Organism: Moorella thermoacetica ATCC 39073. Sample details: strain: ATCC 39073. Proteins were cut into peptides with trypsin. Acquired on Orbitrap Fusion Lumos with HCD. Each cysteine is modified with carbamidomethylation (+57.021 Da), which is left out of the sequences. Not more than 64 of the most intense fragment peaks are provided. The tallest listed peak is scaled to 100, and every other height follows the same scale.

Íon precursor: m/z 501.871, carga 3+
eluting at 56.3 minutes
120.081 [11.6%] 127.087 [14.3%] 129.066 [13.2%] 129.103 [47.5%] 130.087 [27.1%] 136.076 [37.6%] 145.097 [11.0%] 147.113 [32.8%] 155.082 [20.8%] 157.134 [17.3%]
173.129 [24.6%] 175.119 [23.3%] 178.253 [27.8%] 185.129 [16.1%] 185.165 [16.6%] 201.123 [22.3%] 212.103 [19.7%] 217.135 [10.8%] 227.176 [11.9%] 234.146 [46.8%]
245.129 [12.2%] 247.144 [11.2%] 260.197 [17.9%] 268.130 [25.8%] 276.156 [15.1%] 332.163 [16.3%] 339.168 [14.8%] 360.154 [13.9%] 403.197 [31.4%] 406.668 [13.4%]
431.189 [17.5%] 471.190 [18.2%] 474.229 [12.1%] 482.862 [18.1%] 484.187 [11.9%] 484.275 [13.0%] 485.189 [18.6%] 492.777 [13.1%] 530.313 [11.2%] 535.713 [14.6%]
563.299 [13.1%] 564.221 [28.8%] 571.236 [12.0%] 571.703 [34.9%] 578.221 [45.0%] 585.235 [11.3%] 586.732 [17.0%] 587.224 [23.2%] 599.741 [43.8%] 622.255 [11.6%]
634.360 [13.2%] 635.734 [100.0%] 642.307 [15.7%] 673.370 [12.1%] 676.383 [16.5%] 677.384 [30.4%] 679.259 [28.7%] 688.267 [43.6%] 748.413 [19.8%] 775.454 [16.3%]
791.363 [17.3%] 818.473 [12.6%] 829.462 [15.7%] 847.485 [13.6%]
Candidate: not identified